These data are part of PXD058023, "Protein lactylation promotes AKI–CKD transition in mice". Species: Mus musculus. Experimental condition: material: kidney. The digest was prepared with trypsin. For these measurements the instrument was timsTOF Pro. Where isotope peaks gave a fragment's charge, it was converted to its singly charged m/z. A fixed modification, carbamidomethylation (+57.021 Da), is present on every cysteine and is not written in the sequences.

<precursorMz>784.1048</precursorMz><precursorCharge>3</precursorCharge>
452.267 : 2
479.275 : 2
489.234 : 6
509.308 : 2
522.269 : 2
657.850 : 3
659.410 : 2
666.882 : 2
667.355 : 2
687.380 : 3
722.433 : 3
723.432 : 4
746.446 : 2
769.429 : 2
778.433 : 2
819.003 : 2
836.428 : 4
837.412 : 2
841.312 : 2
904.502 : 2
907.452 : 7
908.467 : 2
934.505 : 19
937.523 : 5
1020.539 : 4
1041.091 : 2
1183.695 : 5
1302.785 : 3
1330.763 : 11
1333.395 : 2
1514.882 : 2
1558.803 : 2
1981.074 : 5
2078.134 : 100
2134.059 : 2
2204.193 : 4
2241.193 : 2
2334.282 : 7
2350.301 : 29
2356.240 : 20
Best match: GLHHK[hydroxyisobutyryl]ILLANFLAQTEALM[Oxidation]K, probability 35% or something unlisted, probability 65%
Marked peaks:
2350.301 prec+
1330.763 b11+
907.452 y8+
1183.695 b10+
1020.539 y9+
2204.193 b19+
722.433 b12++
1514.882 b13+
778.433 prec-NH3+++